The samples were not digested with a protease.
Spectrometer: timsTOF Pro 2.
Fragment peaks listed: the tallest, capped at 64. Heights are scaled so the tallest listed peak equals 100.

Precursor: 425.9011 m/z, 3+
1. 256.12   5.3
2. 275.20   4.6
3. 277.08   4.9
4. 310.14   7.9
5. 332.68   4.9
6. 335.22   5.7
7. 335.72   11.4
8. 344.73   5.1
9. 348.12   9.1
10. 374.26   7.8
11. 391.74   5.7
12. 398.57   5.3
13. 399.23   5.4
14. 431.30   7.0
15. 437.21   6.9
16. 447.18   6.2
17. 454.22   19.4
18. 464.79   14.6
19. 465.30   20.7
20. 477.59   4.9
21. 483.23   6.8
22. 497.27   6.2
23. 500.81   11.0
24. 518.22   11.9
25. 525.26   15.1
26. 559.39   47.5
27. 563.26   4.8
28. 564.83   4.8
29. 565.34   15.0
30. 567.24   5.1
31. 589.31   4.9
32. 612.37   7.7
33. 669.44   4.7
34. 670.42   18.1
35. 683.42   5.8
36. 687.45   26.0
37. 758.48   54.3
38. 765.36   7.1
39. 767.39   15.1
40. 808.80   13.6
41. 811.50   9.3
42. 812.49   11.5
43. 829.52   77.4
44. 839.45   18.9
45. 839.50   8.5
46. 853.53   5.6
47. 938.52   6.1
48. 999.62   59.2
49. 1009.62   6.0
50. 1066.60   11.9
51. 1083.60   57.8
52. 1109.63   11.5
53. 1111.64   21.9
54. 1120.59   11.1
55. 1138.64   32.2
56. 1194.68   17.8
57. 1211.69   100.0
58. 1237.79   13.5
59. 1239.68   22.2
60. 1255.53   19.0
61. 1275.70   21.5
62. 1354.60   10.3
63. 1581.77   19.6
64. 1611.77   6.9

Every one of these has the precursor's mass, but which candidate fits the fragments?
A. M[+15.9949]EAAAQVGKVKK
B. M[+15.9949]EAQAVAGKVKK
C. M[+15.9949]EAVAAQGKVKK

(C)
b and y ions that find a matching peak: 8 for A, 8 for B and 12 for C.

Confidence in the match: 0.99
Ions assigned: [(275.20, "y2"), (277.08, "b2"), (348.12, "b3"), (447.18, "b4"), (454.22, "b5-CH4SO"), (464.79, "y9++"), (518.22, "b5"), (525.26, "b6-CH4SO"), (559.39, "y5"), (564.83, "y11++"), (670.42, "y6-NH3"), (687.45, "y6"), (758.48, "y7"), (812.49, "y8-NH3"), (829.52, "y8"), (999.62, "y10"), (1111.64, "y11-NH3"), (1275.70, "parent")]